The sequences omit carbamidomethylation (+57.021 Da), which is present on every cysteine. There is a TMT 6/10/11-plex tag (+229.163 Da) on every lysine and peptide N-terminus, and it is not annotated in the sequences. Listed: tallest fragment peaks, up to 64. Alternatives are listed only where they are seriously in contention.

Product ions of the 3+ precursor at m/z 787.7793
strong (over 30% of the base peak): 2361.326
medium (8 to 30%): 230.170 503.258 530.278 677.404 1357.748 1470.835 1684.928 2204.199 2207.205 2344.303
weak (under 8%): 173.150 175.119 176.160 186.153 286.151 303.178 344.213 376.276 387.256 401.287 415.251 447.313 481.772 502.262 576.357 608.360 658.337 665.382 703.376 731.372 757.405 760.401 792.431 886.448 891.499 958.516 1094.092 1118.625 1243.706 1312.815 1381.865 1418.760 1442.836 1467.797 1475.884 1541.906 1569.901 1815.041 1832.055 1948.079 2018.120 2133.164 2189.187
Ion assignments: 376.28 (y1 +K), 447.31 (y2 +A), 576.36 (y3 +E), 677.40 (y4 +T), 792.43 (y5 +D), 891.50 (y6 +V), 1118.63 (y8 +NI), 1475.88 (y9 +K), 1832.06 (y12 +QVE), 2018.12 (y14 +AD), 344.21 (b1 +N), 415.25 (b2 +A), 530.28 (b3 +D), 658.34 (b4 +Q), 757.41 (b5 +V), 886.45 (b6 +E), 1243.71 (b7 +K), 1357.75 (b8 +N), 1470.84 (b9 +I), 1569.90 (b10 +V), 1684.93 (b11 +D), 1815.04 (y12-NH3), 387.26 (a2), 1442.84 (a9), 1541.91 (a10), 2361.33 (p), 230.17 (whole tag)
Shortlist:
  NADQVEKNIVDTEAK - 0.99
Modified residues: only the fixed ones
Formula: C93[13C]12H176N23[15N]3O34
Mass error: +0.2 ppm
Share of listed intensity explained: 67%
Cleavages seen: 14 of 14
From protein: Periplakin (PPL, O60437)
Protein positions: 37-51
Neutral mass: 2360.316 Da
Residues the ladder does not order: none

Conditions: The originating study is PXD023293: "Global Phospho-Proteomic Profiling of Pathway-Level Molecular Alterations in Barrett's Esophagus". Sample source (organism): Homo sapiens. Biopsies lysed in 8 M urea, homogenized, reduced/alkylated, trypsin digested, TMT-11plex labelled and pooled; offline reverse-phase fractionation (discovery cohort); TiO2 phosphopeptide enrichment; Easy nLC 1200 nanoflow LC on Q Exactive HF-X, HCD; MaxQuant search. The proteins were cleaved with trypsin. MS instrument: Q Exactive HF-X. Processing: isotope clusters collapsed and converted to charge 1; other peaks left as measured.